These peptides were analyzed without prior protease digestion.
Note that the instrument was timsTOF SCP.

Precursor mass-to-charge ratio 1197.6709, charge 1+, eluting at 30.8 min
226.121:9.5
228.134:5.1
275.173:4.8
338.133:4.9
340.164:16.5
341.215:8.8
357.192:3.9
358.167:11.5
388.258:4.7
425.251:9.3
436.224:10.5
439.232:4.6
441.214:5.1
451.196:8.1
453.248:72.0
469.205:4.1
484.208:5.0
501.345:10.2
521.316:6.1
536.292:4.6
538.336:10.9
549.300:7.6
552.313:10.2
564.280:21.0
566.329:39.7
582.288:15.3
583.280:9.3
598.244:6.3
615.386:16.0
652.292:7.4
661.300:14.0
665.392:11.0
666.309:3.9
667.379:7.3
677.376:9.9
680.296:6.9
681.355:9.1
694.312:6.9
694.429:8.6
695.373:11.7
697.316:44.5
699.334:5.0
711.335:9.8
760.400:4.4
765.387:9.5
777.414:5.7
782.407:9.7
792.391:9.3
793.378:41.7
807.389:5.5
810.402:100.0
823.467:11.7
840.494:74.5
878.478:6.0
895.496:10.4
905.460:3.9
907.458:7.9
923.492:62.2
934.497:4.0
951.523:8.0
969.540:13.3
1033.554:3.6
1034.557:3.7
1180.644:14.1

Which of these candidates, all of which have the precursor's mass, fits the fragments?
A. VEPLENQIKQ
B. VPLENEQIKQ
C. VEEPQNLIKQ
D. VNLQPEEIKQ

Pick C, VEEPQNLIKQ. b and y ion matches: 5 for A, 4 for B, 11 for C and 6 for D.

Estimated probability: 0.99
Peak identities: 226.121 = int. PQ | 228.134 = int. NL | 275.173 = y2 | 340.164 = int. PQN | 341.215 = int. NLI | 358.167 = b3 | 388.258 = y3 | 453.248 = int. PQNL | 469.205 = int. EPQN | 484.208 = int. EEPQ | 501.345 = y4 | 566.329 = int. PQNLI | 583.280 = b5 | 615.386 = y5 | 680.296 = b6-NH3 | 694.429 = int. PQNLIK | 697.316 = b6 | 782.407 = a7 | 792.391 = b7-H2O | 793.378 = b7-NH3 | 810.402 = b7 | 823.467 = y7-NH3 | 840.494 = y7 | 895.496 = a8 | 905.460 = b8-H2O | 923.492 = b8 | 951.523 = y8-H2O | 969.540 = y8 | 1033.554 = b9-H2O | 1034.557 = b9-NH3 | 1180.644 = precursor-NH3